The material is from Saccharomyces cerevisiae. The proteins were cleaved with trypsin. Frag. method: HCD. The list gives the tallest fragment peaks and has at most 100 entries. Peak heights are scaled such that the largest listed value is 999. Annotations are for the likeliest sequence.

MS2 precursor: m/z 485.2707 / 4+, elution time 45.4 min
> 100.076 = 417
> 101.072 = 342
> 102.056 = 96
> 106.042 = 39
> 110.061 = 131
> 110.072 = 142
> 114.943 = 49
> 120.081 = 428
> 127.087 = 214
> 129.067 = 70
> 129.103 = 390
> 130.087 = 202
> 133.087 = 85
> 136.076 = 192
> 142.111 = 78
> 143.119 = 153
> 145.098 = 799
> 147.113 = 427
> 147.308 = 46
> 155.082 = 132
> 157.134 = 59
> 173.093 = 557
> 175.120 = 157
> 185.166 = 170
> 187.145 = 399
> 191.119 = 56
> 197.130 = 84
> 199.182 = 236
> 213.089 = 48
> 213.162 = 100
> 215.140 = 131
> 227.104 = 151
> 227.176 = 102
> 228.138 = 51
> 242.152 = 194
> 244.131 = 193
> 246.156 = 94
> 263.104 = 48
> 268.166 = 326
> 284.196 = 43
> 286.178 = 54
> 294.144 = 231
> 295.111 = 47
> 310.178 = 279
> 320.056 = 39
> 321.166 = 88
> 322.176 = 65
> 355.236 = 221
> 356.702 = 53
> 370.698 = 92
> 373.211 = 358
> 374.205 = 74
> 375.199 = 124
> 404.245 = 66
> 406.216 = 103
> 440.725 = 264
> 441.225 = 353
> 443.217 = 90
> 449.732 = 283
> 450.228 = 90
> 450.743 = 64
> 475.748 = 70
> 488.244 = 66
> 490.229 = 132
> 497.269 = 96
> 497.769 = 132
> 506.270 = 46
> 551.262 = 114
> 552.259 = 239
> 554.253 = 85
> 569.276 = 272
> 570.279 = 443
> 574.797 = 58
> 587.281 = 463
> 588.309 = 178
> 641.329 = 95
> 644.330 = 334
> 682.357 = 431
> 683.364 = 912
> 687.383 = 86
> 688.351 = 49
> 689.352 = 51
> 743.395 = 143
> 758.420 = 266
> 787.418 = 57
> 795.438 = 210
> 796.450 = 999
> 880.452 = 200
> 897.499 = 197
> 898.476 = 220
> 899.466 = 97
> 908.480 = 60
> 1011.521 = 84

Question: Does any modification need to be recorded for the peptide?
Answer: No modification to report.

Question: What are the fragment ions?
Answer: 147.113 [y1 +K], 373.211 [y3 +PE], 488.244 [y4 +D], 644.330 [y6 +GV], 743.395 [y7 +V], 570.279 [b4], 321.166 [b5^2+ +A], 370.698 [b6^2+ +V], 406.216 [b7^2+ +A], 449.732 [b8^2+ +S], 506.270 [b9^2+ +I], 129.103 [y1-H2O], 130.087 [y1-NH3], 880.452 [b8-H2O], 440.725 [b8-H2O^2+], 441.225 [b8-NH3^2+], 497.269 [b9-H2O^2+], 228.138 [AVG internal], 242.152 [AVA internal], 284.196 [LAV internal], 102.056 [immonium E], 110.072 [immonium H], 120.081 [immonium F]

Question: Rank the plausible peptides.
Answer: FRHEAVASILAVGVDPEK
Conf.: very high, 99%
Also possible: none found

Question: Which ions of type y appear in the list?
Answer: y1, y3, y4, y6 and y7.

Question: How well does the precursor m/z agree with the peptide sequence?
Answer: The theoretical m/z is 485.2665, which gives an error of +8.6 ppm.